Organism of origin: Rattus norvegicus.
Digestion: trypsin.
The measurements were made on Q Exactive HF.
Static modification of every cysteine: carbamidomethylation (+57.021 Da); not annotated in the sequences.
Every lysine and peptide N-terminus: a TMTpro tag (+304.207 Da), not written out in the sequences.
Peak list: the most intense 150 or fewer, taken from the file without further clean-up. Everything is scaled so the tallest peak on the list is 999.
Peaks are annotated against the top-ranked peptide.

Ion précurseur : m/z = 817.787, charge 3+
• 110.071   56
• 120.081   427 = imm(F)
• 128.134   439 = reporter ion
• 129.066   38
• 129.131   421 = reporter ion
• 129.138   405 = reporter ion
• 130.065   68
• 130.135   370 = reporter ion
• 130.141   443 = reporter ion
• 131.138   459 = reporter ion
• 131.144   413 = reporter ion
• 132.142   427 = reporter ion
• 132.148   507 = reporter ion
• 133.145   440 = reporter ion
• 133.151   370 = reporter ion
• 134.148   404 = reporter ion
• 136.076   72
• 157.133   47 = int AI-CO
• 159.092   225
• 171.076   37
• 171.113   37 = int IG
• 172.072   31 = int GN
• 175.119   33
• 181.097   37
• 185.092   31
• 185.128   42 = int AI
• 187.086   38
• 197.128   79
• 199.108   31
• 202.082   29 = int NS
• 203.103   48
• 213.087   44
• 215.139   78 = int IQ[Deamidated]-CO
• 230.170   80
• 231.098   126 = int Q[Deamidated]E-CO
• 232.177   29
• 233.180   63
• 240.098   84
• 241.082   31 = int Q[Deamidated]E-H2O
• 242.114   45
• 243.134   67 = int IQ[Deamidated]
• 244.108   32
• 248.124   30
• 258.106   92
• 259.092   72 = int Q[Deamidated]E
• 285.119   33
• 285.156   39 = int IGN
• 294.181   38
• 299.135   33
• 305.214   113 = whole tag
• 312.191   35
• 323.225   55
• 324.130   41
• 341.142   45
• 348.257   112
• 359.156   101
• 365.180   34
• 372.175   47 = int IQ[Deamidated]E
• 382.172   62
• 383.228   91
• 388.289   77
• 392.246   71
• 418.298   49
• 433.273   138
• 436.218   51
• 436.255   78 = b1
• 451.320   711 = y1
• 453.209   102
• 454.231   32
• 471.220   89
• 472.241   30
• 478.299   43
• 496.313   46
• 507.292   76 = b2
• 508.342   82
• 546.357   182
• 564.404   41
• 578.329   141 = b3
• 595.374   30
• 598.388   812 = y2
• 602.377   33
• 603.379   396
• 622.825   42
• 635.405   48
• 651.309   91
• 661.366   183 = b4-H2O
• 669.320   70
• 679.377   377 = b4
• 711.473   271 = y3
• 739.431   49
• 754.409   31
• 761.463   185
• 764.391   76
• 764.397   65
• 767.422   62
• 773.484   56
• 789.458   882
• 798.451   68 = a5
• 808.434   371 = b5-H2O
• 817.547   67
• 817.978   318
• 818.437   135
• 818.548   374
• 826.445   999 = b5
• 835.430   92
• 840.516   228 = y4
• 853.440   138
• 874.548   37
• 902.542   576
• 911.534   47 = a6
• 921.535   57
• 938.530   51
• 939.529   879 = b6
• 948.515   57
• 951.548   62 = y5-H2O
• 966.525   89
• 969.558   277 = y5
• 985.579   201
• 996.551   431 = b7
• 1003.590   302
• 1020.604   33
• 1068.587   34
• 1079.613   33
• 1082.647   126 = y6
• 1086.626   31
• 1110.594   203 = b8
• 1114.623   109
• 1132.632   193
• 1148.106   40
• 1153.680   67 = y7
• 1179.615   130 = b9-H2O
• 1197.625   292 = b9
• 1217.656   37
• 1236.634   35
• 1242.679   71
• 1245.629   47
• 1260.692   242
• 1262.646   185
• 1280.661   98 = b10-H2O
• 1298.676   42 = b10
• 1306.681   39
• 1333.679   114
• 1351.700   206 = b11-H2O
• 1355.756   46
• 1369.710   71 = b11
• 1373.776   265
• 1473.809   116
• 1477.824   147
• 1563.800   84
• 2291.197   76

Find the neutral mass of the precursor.
2450.339 Da [(m/z − 1.00728) × 3].

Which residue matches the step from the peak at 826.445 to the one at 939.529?
Taking the difference yields 113.084, in agreement with leucine or isoleucine (L/I), residue mass 113.084.

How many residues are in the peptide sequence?
17 amino acid residues.

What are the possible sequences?
MAATFIGNSTAIQ[Deamidated]ELFK
Certainty: secure

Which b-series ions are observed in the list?
b1, b2, b3, b4, b5, b6, b7, b8, b9, b10 and b11.

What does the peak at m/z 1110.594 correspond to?
Peak m/z 1110.594 -> b8: the first 8 residues (MAATFIGN), charge 1+.

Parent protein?
Tubulin beta chain (Tubb4a, A6KQR9), residues 363 to 379.